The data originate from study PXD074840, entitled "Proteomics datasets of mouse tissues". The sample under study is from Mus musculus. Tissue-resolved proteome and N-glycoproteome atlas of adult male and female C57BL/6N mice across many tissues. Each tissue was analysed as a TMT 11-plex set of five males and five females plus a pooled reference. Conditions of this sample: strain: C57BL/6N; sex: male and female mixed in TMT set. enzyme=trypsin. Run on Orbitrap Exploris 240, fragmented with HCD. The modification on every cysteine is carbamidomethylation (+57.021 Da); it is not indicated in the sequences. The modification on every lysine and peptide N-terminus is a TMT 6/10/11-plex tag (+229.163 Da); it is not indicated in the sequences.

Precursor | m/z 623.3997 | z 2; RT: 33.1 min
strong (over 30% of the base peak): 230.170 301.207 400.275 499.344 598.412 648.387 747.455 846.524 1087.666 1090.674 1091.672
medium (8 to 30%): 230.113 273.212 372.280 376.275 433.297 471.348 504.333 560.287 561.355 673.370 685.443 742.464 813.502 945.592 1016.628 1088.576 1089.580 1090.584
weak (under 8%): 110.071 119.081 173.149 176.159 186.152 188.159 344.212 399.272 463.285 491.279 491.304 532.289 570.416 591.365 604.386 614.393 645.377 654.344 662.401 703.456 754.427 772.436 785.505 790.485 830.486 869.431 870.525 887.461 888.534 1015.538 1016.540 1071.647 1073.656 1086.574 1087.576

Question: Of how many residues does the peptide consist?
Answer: Residue count: 9.

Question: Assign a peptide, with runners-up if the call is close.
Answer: {"AVVVSGAGK": 0.99}

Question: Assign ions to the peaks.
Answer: 230.170 [intact tag] | 273.212 [a1] | 301.207 [b1] | 372.280 [a2] | 376.275 [y1] | 400.275 [b2] | 433.297 [y2] | 471.348 [a3] | 499.344 [b3] | 504.333 [y3] | 561.355 [y4] | 570.416 [a4] | 598.412 [b4] | 614.393 [precursor-18^2] | 648.387 [y5] | 685.443 [b5] | 742.464 [b6] | 747.455 [y6] | 785.505 [a7] | 813.502 [b7] | 846.524 [y7] | 870.525 [b8] | 945.592 [y8]
Likely also present: GGFYSQK (2+), giving 344.212 [b2] | 491.279 [b3] | 591.365 [y3] | 654.344 [b4] | 754.427 [y4] | 869.431 [b6]